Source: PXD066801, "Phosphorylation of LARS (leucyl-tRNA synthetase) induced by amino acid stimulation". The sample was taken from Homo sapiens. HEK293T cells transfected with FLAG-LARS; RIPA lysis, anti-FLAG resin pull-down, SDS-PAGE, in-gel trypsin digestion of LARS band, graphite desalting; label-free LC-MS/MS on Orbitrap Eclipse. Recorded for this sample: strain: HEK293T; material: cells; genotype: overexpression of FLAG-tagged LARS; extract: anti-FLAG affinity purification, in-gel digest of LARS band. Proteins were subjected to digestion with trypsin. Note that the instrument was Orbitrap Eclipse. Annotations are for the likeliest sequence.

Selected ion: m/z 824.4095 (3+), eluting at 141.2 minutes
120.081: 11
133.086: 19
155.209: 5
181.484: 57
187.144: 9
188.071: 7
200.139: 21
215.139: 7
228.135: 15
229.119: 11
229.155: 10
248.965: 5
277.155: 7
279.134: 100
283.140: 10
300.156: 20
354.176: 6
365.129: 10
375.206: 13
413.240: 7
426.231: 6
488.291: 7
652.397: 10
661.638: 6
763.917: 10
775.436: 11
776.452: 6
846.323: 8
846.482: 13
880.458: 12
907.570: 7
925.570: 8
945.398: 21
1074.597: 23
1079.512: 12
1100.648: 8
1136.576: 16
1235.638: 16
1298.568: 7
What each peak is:
187.14 → y(3)^2
775.44 → y(7)
846.48 → y(8)
1074.60 → y(10)
763.92 → y(16)^2
300.16 → b(3)
846.32 → b(8)
945.40 → b(9)
1298.57 → b(14)
228.14 → int(GAV)
283.14 → int(PGAG)
354.18 → int(PGAGA)
Call: N(deam)AIDDGC(cam)VVPGAGAVEVAMAEALIK (85%)
Error: -0.7 ppm
Explained intensity: 27%
Bonds covered: 8 of 24
From protein: T-complex protein 1 subunit zeta (CCT6A, P40227)
Protein positions: 400-424
Organism: Homo sapiens
Observed mass: 2470.207 Da